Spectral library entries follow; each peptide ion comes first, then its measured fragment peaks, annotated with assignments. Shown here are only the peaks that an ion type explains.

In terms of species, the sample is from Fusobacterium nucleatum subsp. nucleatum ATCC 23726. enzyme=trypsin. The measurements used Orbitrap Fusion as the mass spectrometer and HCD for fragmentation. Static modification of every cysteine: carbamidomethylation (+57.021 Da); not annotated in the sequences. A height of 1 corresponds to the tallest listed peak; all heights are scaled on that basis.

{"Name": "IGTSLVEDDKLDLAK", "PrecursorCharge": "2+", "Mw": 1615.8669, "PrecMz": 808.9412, "ms2": [[1046.537, 1.000, "y9"], [1145.615, 0.955, "y10"], [147.113, 0.810, "y1"], [341.183, 0.597, "b4-H2O"], [472.271, 0.567, "b5"], [446.261, 0.473, "y4"], [201.122, 0.394, "y2-NH3"], [171.112, 0.368, "b2"], [359.193, 0.357, "b4"], [218.151, 0.346, "y2"], [785.437, 0.335, "y7-NH3"], [917.506, 0.324, "y8"], [559.350, 0.306, "y5"], [802.461, 0.296, "y7"], [700.372, 0.288, "b13^2"], [454.261, 0.266, "b5-H2O"], [1028.536, 0.263, "y9-H2O"], [1029.506, 0.243, "y9-NH3"], [900.452, 0.234, "y8-NH3"], [573.303, 0.232, "y10^2"]]}
Chance of being right: 0.99